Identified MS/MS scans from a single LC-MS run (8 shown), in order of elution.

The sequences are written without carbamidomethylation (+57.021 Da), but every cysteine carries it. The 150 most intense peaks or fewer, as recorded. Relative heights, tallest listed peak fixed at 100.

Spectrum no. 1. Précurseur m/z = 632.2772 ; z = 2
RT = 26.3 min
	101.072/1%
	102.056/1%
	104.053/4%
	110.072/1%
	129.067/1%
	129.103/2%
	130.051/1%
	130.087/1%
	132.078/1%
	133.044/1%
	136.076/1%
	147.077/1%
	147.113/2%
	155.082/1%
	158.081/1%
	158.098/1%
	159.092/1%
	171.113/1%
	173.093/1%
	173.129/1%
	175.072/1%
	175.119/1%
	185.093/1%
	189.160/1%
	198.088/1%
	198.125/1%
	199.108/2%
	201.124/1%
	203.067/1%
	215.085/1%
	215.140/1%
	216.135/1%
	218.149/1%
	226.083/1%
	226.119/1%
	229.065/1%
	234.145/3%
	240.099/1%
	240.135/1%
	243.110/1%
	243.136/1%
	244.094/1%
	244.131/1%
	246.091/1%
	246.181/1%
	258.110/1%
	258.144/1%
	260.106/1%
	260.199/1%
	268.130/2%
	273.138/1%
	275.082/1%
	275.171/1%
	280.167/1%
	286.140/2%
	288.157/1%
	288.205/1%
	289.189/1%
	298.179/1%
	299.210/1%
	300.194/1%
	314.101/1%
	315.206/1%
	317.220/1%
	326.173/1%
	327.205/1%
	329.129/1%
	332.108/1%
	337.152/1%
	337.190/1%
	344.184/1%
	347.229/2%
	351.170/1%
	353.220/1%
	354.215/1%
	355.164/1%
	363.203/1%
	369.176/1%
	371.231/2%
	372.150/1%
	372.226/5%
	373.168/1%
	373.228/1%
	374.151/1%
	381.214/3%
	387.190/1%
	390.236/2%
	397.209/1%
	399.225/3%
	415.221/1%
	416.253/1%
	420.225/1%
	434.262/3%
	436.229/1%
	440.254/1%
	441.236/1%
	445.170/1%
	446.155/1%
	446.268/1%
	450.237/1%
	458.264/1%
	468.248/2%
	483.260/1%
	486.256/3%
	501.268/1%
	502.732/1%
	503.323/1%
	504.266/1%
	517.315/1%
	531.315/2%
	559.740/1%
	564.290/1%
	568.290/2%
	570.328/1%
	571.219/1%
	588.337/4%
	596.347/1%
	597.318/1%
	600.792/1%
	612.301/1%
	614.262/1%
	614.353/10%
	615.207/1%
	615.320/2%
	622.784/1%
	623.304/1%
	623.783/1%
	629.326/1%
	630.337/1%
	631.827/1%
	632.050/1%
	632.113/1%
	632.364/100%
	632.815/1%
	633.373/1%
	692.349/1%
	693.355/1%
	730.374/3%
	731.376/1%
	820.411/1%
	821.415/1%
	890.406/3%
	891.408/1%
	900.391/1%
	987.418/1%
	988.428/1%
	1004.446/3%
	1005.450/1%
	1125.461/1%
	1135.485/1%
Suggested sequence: GAMNCTQEPQK
Match probability: 99%
Chemical formula: C49H82N16O19S2
Bond coverage: 9 of 10
Neutral mass: 1262.540 Da
Residues whose order the peaks leave open: G1-A2
Assigned peaks: 372.226 is y3 | 104.053 is imm M | 1004.446 is y8 | 730.374 is y6 | 890.406 is y7 | 147.113 is y1 | 129.103 is y1-H2O | 1005.450 is y8 M+1 | 130.087 is y1-NH3 | 501.268 is y4 | 101.072 is a2 | 891.408 is y7 M+1 | 629.326 is y5 | 483.260 is y4-H2O | 987.418 is y8-NH3 | 731.376 is y6 M+1 | 258.144 is y2-NH3 | 373.228 is y3 M+1 | 374.151 is b4 | 1135.485 is y9 | 102.056 is imm E | 612.301 is y5-NH3 | 275.171 is y2 | 260.106 is b3 | 129.067 is b2 | 355.164 is int. QEP | 988.428 is y8-NH3 M+1 | 559.740 is y9-NH3++ | 337.152 is int. QEP-H2O | 133.044 is imm C(cam) | 354.215 is y3-H2O | 502.732 is y8++
Probably co-isolated: EANQQQQFNR, 2+, precursor 631.80. Ions: 175.119 is y1 | 436.229 is y3 | 564.290 is y4 | 692.349 is y5 | 820.411 is y6

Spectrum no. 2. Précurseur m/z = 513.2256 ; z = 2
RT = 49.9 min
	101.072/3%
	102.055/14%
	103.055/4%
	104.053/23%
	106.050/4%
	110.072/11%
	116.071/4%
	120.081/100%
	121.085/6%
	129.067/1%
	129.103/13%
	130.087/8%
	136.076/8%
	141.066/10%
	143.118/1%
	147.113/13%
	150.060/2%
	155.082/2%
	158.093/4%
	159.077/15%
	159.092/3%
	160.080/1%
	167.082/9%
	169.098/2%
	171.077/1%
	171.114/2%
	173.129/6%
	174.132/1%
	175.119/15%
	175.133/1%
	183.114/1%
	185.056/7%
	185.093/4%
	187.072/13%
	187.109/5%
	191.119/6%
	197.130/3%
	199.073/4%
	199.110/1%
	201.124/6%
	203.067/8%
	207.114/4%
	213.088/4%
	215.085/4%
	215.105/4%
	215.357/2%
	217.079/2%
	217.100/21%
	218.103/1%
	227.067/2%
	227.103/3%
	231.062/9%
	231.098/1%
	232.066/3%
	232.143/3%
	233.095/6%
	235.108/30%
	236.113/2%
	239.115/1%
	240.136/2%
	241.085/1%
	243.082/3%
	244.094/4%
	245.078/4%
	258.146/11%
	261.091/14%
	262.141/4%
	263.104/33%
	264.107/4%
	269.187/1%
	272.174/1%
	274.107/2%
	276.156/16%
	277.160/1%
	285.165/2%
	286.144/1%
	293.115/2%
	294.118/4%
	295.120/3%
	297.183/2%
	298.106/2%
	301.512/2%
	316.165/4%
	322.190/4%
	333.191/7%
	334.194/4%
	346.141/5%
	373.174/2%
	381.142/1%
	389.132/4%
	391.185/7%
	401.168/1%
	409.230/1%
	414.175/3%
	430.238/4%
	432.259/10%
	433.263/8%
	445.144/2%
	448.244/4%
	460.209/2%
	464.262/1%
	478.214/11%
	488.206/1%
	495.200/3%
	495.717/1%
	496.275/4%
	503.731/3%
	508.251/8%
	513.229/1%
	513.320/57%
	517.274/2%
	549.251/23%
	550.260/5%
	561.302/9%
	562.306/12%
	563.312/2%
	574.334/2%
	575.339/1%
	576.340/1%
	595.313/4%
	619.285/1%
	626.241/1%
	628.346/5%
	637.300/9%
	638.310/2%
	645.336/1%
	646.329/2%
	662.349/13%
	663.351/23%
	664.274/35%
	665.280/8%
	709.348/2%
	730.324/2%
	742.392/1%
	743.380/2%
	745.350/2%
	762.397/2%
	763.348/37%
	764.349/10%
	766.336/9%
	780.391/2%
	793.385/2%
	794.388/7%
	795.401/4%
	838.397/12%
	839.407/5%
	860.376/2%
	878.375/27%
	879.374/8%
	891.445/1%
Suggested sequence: FDVDASDEK
Match probability: 99%
Chemical formula: C43H64N10O19
Bond coverage: 8 of 8
Neutral mass: 1024.437 Da
Residues whose order the peaks leave open: none
Assigned peaks: 120.081 is imm F | 763.348 is y7 | 664.274 is y6 | 263.104 is b2 | 235.108 is a2 | 878.375 is y8 | 549.251 is y5 | 276.156 is y2 | 159.077 is int. AS | 102.055 is imm E | 129.103 is y1-H2O | 147.113 is y1 | 187.072 is int. DA | 258.146 is y2-H2O | 478.214 is y4 | 764.349 is y7 M+1 | 141.066 is int. AS-H2O | 665.280 is y6 M+1 | 879.374 is y8 M+1 | 203.067 is int. SD | 130.087 is y1-NH3 | 391.185 is y3 | 185.056 is int. SD-H2O | 121.085 is imm F M+1 | 550.260 is y5 M+1 | 389.132 is int. DASD | 264.107 is b2 M+1 | 245.078 is int. DE | 236.113 is a2 M+1 | 227.067 is int. DE-H2O | 373.174 is y3-H2O | 460.209 is y4-H2O | 513.229 is p++ | 401.168 is int. DVDA | 231.098 is y4-NH3++ | 160.080 is int. AS M+1 | 277.160 is y2 M+1

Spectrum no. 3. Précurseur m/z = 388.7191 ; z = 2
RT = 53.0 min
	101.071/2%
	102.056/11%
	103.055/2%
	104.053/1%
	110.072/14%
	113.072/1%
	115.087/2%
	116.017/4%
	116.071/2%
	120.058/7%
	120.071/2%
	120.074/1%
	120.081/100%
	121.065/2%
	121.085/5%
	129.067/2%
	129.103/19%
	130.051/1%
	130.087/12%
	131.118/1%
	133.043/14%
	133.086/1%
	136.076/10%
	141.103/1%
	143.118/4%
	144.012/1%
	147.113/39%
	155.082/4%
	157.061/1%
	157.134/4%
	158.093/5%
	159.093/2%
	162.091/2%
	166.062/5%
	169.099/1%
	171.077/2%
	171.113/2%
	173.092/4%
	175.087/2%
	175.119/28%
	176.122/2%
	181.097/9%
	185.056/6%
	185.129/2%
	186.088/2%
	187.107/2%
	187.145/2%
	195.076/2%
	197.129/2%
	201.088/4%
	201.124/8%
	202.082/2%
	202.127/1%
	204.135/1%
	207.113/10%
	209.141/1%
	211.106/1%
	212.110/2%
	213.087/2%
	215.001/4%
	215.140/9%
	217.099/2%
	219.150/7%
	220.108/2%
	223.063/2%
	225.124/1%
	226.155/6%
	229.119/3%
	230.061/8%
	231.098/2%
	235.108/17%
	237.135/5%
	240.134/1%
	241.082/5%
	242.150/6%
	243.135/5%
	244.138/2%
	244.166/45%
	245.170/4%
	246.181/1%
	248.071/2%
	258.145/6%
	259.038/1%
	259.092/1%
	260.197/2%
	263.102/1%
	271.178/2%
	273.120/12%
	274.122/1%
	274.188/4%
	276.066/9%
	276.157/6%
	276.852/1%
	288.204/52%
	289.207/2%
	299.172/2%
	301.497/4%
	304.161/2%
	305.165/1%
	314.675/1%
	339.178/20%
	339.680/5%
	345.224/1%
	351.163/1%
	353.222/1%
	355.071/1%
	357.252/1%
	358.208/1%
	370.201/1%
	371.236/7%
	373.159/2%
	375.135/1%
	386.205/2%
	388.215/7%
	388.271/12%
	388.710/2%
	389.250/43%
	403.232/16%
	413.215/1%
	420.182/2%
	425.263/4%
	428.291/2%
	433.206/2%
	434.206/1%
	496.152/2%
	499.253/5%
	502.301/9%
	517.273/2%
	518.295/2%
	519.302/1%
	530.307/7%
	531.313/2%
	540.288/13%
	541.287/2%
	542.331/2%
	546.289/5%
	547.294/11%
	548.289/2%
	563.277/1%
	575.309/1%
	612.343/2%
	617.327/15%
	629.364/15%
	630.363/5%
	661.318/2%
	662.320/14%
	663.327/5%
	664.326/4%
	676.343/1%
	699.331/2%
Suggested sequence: FSNAIPK
Match probability: 99%
Chemical formula: C36H57N9O10
Bond coverage: 6 of 6
Neutral mass: 775.424 Da
Residues whose order the peaks leave open: none
Assigned peaks: 120.081 is imm F | 244.166 is y2 | 147.113 is y1 | 129.103 is y1-H2O | 235.108 is b2 | 629.364 is y6 | 130.087 is y1-NH3 | 273.120 is int. SNA | 207.113 is a2 | 226.155 is y2-H2O | 121.085 is imm F M+1 | 630.363 is y6 M+1 | 245.170 is y2 M+1 | 299.172 is int. NAI | 386.205 is int. SNAI | 542.331 is y5 | 428.291 is y4 | 217.099 is b2-H2O | 357.252 is y3 | 274.122 is int. SNA M+1

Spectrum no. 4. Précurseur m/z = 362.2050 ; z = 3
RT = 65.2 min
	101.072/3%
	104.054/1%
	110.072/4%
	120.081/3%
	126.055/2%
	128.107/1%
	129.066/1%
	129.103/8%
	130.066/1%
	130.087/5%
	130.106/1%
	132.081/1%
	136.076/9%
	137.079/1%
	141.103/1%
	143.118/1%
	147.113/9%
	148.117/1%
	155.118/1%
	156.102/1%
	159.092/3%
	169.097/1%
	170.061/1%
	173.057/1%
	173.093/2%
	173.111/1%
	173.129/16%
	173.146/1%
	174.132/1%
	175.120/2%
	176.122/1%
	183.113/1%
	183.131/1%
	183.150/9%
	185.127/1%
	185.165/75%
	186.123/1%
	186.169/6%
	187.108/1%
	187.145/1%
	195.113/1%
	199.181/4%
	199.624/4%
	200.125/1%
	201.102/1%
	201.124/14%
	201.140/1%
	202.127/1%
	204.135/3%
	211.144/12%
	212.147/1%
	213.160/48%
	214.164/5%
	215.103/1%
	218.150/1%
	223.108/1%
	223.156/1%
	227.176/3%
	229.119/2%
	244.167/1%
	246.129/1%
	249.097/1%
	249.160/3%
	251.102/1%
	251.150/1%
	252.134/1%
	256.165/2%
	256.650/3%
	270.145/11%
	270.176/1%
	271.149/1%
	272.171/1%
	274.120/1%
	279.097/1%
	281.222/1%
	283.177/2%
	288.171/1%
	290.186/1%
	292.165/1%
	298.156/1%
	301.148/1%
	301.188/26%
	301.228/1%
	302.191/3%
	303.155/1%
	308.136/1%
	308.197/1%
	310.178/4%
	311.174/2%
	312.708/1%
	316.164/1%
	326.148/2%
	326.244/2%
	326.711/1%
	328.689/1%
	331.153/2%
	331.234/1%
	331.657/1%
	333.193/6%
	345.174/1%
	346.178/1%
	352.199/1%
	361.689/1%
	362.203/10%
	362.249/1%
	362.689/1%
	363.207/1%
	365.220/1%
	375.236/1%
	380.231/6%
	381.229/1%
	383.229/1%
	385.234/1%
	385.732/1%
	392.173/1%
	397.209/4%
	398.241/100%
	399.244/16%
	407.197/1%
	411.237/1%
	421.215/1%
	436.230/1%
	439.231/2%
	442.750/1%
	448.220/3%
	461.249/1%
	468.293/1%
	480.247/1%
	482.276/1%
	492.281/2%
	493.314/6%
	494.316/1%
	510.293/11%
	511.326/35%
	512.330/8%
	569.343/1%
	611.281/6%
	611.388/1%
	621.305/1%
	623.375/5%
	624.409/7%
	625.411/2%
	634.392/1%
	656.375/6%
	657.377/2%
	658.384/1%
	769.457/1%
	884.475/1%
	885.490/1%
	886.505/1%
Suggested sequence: TVDLSTHLAK
Match probability: 90%
Chemical formula: C47H81N13O16
Bond coverage: 9 of 9
Neutral mass: 1083.593 Da
Residues whose order the peaks leave open: none
Assigned peaks: 173.129 is a2 | 201.124 is b2 | 362.203 is p+++ | 147.113 is y1 | 129.103 is y1-H2O | 656.375 is y6 | 130.087 is y1-NH3 | 110.072 is imm H | 657.377 is y6 M+1 | 492.281 is y9++ | 183.113 is b2-H2O | 218.150 is y2 | 331.234 is y3 | 569.343 is y5 | 468.293 is y4 | 202.127 is b2 M+1 | 174.132 is a2 M+1 | 148.117 is y1 M+1 | 328.689 is y6++ | 442.750 is y8++ | 769.457 is y7 | 658.384 is y6 M+2 | 385.234 is y7++ | 130.106 is y1-H2O M+1 | 385.732 is y7++ M+1

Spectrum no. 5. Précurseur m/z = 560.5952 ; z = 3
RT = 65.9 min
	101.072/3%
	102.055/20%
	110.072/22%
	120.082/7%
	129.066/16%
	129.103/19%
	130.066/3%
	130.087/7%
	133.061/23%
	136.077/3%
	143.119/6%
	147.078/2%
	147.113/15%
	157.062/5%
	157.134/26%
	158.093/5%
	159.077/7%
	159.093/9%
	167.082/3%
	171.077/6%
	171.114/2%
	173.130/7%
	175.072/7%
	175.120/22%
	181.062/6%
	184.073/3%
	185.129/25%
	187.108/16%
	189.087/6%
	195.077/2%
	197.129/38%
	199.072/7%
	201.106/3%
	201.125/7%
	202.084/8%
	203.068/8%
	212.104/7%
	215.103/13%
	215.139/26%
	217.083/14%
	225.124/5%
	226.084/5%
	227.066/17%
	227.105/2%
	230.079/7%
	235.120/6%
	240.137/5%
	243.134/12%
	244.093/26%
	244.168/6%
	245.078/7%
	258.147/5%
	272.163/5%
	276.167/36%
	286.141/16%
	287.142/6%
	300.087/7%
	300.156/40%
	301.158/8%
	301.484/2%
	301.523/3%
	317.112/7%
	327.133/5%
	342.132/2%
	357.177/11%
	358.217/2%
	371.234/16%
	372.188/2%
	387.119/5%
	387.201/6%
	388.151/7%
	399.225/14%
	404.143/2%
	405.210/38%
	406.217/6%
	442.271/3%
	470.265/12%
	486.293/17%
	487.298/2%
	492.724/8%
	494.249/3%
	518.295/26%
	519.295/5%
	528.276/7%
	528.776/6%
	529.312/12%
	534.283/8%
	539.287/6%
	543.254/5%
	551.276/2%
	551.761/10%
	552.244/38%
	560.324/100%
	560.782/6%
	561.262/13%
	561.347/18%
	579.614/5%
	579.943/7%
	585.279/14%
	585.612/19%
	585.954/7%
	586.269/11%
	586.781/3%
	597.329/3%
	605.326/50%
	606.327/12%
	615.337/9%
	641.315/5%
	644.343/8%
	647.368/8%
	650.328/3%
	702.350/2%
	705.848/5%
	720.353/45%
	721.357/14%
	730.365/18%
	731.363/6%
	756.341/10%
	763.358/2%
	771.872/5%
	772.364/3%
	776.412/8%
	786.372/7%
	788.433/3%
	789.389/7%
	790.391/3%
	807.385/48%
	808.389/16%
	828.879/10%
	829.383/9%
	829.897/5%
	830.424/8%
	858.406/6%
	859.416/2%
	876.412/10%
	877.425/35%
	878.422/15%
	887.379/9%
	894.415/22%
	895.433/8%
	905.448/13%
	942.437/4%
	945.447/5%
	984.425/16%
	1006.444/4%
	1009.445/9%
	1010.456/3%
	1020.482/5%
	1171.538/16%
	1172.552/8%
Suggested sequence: LADVASNDSSDSLETR
Match probability: 99%
Chemical formula: C66H110N20O31
Bond coverage: 13 of 15
Neutral mass: 1678.764 Da
Residues whose order the peaks leave open: L1-A2, S6-N7
Assigned peaks: 605.326 is y5 | 807.385 is y7 | 720.353 is y6 | 300.156 is b3 | 405.210 is y3 | 276.167 is y2 | 157.134 is a2 | 518.295 is y4 | 185.129 is b2 | 175.120 is y1 | 894.415 is y8 | 102.055 is imm E | 286.141 is int. ADV | 808.389 is y7 M+1 | 721.357 is y6 M+1 | 399.225 is b4 | 470.265 is b5 | 606.327 is y5 M+1 | 357.177 is int. ADVA | 876.412 is y8-H2O | 1009.445 is y9 | 301.158 is b3 M+1 | 786.372 is b8 | 317.112 is int. SND | 387.201 is y3-H2O | 539.287 is b6-H2O | 287.142 is int. ADV M+1 | 406.217 is y3 M+1 | 240.137 is int. VAS-H2O | 158.093 is y1-NH3 | 258.147 is int. VAS | 272.163 is a3 | 519.295 is y4 M+1 | 1010.456 is y9 M+1 | 372.188 is int. VASN | 404.143 is int. SNDS

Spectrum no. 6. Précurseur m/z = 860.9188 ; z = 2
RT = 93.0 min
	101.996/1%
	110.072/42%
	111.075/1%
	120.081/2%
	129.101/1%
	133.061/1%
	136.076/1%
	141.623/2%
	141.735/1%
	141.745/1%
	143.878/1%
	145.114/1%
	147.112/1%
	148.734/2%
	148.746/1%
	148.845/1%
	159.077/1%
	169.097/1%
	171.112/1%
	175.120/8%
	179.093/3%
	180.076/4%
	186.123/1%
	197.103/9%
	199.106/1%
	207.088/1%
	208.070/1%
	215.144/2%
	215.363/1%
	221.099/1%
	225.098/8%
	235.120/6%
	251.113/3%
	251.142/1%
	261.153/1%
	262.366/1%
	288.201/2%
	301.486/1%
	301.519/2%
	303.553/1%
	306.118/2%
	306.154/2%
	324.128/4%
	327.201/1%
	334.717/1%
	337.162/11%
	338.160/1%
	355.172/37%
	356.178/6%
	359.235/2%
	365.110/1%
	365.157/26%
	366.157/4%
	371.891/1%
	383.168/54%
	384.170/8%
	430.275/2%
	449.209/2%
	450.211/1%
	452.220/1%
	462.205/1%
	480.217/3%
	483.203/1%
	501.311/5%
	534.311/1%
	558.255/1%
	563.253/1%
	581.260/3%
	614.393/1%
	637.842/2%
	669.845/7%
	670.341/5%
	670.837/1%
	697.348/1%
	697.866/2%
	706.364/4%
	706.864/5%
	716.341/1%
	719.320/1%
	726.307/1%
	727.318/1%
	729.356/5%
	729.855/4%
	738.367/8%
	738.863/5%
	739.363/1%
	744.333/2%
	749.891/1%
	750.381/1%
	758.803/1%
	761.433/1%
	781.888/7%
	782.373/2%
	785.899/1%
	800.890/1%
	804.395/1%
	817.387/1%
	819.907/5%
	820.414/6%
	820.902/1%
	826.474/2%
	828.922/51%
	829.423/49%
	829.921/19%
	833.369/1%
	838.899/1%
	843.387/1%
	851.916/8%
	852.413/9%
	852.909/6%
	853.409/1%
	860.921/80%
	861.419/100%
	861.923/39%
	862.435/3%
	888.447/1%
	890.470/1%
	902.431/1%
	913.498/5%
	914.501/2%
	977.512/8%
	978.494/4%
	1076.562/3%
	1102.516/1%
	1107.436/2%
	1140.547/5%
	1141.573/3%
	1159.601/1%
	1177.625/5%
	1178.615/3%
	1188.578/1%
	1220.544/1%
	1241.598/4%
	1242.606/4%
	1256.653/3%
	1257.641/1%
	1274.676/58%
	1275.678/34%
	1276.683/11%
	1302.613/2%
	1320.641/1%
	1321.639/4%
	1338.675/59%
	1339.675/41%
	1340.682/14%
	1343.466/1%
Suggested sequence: SASHPTYSEM[Oxidation]IAAAIR
Match probability: 99%
Chemical formula: C73H117N21O25S
Bond coverage: 15 of 15
Neutral mass: 1719.823 Da
Residues whose order the peaks leave open: none
Assigned peaks: 861.419 is p++ M+1 | 860.921 is p++ | 1338.675 is y12 | 1274.676 is y12-CH4SO | 383.168 is b4 | 828.922 is p-CH4SO++ | 829.423 is p-CH4SO++ M+1 | 110.072 is imm H | 1339.675 is y12 M+1 | 861.923 is p++ M+2 | 355.172 is a4 | 1275.678 is y12-CH4SO M+1 | 365.157 is b4-H2O | 829.921 is p-CH4SO++ M+2 | 1340.682 is y12 M+2 | 1276.683 is y12-CH4SO M+2 | 852.413 is p-NH3++ | 197.103 is int. SH-CO | 384.170 is b4 M+1 | 738.367 is y13++ | 225.098 is int. SH | 977.512 is y9 | 175.120 is y1 | 851.916 is p-H2O++ | 669.845 is y12++ | 781.888 is y14++ | 235.120 is int. HP | 852.909 is p-NH3++ M+1 | 356.178 is a4 M+1 | 501.311 is y5 | 706.864 is y13-CH4SO++ M+1 | 1140.547 is y10 | 729.356 is y13-H2O++ | 738.863 is y13++ M+1 | 366.157 is b4-H2O M+1 | 706.364 is y13-CH4SO++ | 729.855 is y13-H2O++ M+1 | 1241.598 is y11 | 1242.606 is y11 M+1 | 1321.639 is y12-NH3 | 480.217 is b5 | 581.260 is b6 | 1076.562 is y10-CH4SO | 744.333 is b7 | 1107.436 is b10 | 430.275 is y4 | 359.235 is y3 | 288.201 is y2 | 826.474 is y8-CH4SO | 637.842 is y12-CH4SO++ | 761.433 is y7 | 853.409 is p-NH3++ M+2 | 207.088 is int. SH-H2O | 1320.641 is y12-H2O | 563.253 is b6-H2O | 111.075 is imm H M+1 | 614.393 is y6 | 726.307 is b7-H2O | 890.470 is y8 | 199.106 is int. PT | 327.201 is int. IAAA | 171.112 is int. PT-CO | 817.387 is y15++ | 1220.544 is b11 | 462.205 is b5-H2O | 739.363 is y13++ M+2 | 452.220 is a5 | 159.077 is b2 | 136.076 is imm Y

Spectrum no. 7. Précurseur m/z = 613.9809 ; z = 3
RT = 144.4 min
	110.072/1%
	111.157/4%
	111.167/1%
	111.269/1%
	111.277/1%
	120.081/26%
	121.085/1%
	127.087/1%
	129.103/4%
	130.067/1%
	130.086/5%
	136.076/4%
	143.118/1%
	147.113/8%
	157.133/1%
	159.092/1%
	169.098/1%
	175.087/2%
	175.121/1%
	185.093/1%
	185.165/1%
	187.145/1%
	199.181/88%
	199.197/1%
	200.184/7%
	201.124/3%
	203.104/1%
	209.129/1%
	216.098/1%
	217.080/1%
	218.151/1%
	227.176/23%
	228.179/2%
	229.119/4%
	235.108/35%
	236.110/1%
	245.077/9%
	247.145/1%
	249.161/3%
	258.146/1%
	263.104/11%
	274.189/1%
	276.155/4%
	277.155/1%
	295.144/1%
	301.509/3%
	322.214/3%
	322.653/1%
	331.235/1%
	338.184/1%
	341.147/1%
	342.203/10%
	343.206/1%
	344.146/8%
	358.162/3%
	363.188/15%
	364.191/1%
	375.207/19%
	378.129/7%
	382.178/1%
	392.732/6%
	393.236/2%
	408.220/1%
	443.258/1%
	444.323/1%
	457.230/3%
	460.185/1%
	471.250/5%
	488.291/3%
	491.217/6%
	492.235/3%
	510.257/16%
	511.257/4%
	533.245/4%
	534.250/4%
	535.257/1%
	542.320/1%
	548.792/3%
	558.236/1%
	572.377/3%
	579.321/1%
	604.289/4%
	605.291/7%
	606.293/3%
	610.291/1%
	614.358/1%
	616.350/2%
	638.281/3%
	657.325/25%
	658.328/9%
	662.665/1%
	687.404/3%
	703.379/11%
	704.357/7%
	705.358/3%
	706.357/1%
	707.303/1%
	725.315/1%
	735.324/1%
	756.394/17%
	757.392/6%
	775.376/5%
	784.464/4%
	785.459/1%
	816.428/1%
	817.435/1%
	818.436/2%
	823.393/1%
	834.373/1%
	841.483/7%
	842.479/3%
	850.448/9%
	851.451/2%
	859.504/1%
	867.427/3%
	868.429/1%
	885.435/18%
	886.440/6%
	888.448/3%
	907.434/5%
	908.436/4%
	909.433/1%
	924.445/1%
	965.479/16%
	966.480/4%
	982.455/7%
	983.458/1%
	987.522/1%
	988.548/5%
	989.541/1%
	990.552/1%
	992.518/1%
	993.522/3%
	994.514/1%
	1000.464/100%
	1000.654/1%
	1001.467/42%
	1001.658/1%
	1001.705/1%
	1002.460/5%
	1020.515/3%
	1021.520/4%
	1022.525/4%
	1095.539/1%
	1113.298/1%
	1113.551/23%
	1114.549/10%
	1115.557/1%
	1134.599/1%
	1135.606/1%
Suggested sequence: LYNTCTVFGPDGAILAK
Match probability: 90%
Chemical formula: C83H130N20O25S
Bond coverage: 10 of 16
Neutral mass: 1838.921 Da
Residues whose order the peaks leave open: L1-Y2, N3-V7, G12-A13
Assigned peaks: 120.081 is imm F | 147.113 is y1 | 841.483 is y9 | 392.732 is y8++ | 988.548 is y10 | 130.086 is y1-NH3 | 784.464 is y8 | 129.103 is y1-H2O | 136.076 is imm Y | 201.124 is y2-NH3 | 249.161 is a2 | 687.404 is y7 | 842.479 is y9 M+1 | 572.377 is y6 | 393.236 is y8++ M+1 | 218.151 is y2 | 735.324 is b6-H2O | 121.085 is imm F M+1 | 331.235 is y3 | 444.323 is y4 | 277.155 is b2 | 834.373 is b7-H2O
Probably co-isolated: LLDEVFFSEK, 2+, precursor 613.82. Ions: 227.176 is b2 | 276.155 is y2 | 342.203 is b3 | 363.188 is y3 | 471.250 is b4 | 510.257 is y4 | 657.325 is y5 | 756.394 is y6 | 885.435 is y7 | 1000.464 is y8 | 1113.551 is y9

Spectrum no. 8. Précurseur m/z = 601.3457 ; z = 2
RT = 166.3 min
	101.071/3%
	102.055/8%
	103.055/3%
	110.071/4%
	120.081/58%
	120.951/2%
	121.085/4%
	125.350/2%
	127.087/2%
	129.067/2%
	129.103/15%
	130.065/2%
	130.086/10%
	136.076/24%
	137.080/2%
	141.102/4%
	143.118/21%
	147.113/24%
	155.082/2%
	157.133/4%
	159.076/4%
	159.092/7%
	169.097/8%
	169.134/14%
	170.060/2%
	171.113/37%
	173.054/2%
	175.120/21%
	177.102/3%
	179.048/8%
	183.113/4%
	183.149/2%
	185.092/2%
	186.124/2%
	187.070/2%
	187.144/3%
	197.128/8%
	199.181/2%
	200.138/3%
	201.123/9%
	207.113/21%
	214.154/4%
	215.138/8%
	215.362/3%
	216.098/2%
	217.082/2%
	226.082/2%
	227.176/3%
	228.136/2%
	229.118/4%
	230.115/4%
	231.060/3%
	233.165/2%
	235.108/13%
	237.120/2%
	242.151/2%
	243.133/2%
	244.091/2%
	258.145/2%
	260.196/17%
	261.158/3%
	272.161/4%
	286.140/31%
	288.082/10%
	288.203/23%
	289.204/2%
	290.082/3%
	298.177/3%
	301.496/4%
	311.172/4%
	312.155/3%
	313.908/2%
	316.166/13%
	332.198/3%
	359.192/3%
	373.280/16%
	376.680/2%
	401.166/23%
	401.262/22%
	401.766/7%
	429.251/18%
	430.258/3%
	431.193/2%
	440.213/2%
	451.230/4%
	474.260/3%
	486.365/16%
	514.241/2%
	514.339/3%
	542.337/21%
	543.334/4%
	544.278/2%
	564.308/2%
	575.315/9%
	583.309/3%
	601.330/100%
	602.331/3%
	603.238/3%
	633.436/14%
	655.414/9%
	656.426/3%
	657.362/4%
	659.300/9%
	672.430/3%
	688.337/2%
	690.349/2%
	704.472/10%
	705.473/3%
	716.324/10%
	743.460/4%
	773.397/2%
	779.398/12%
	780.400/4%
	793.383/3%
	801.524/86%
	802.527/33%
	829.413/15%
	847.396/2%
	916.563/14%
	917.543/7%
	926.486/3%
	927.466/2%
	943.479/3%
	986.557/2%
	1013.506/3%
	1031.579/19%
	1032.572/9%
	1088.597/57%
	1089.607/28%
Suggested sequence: LGDDPAFLLLK
Match probability: 99%
Chemical formula: C57H92N12O16
Bond coverage: 10 of 10
Neutral mass: 1200.677 Da
Residues whose order the peaks leave open: none
Assigned peaks: 801.524 is y7 | 120.081 is imm F | 1088.597 is y10 | 171.113 is b2 | 802.527 is y7 M+1 | 286.140 is b3 | 1089.607 is y10 M+1 | 147.113 is y1 | 401.166 is b4 | 401.262 is y7++ | 542.337 is int. PAFLL | 143.118 is a2 | 1031.579 is y9 | 429.251 is int. PAFL | 260.196 is y2 | 373.280 is y3 | 486.365 is y4 | 829.413 is b8 | 129.103 is y1-H2O | 633.436 is y5 | 916.563 is y8 | 316.166 is int. PAF | 130.086 is y1-NH3 | 716.324 is b7 | 704.472 is y6 | 288.082 is int. GDD | 655.414 is int. PAFLLL | 169.097 is int. PA | 401.766 is y7++ M+1 | 121.085 is imm F M+1 | 141.102 is int. PA-CO | 261.158 is int. FL | 231.060 is int. DD | 332.198 is int. AFL | 227.176 is int. LL | 430.258 is int. PAFL M+1 | 705.473 is y6 M+1 | 173.054 is int. GD | 233.165 is int. FL-CO | 199.181 is int. LL-CO | 431.193 is int. DPAF | 258.145 is a3

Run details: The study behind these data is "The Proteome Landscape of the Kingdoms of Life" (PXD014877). A survey of the proteomes of about 100 taxonomically diverse organisms from all kingdoms of life (bacteria, archaea, protists, fungi, plants, animals), measured with one standardized workflow using a microstructured chromatography column. Eukaryotic digests were split into 8 high-pH reversed-phase fractions, while prokaryotes were measured as single runs. The data are used to compare proteome composition across species and to train peptide property prediction. Protease: trypsin. Instrument: Q Exactive, HCD.